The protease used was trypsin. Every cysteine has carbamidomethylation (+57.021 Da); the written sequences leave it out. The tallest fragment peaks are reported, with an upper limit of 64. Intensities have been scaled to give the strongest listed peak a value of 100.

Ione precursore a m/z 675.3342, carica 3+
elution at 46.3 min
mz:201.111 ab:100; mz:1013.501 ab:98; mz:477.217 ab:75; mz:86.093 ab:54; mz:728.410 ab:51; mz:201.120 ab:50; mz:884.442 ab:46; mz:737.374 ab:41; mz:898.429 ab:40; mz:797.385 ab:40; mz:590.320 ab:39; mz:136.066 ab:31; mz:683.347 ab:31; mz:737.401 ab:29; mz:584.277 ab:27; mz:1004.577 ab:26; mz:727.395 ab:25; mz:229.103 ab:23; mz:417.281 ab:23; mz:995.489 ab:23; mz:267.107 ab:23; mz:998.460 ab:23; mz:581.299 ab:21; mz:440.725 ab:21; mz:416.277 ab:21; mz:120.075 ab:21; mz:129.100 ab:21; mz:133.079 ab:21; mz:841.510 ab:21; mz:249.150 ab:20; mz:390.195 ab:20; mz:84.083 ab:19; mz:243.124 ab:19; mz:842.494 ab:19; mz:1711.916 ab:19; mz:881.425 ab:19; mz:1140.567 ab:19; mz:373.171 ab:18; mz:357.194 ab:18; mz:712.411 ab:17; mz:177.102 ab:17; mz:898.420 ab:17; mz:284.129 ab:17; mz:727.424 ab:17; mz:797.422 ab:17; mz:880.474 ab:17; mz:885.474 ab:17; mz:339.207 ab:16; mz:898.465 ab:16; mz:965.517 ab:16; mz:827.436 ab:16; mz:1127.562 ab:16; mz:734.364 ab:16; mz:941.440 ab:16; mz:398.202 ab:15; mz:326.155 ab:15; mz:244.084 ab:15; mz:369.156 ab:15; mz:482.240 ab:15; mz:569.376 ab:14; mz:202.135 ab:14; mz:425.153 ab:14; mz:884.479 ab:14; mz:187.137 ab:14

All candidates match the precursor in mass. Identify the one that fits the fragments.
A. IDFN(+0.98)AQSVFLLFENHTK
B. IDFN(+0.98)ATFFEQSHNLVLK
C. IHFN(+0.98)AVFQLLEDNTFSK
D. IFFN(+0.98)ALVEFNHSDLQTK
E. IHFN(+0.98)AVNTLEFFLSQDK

IHFN(+0.98)AVNTLEFFLSQDK, labeled E. Match counts for b and y ions: 1 for A, 1 for B, 2 for C, 0 for D and 10 for E.

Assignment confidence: 90%
Ion assignments: [(86.093, "Imm-L/I"), (129.100, "y1-H2O"), (284.129, "b5-NH3++"), (373.171, "y3-NH3"), (390.195, "y3"), (477.217, "y4"), (584.277, "b5"), (590.320, "y5"), (683.347, "b6"), (737.374, "y6"), (797.385, "b7"), (881.425, "b8-NH3"), (884.442, "y7"), (898.429, "b8"), (995.489, "y8-H2O"), (1013.501, "y8"), (1140.567, "b10")]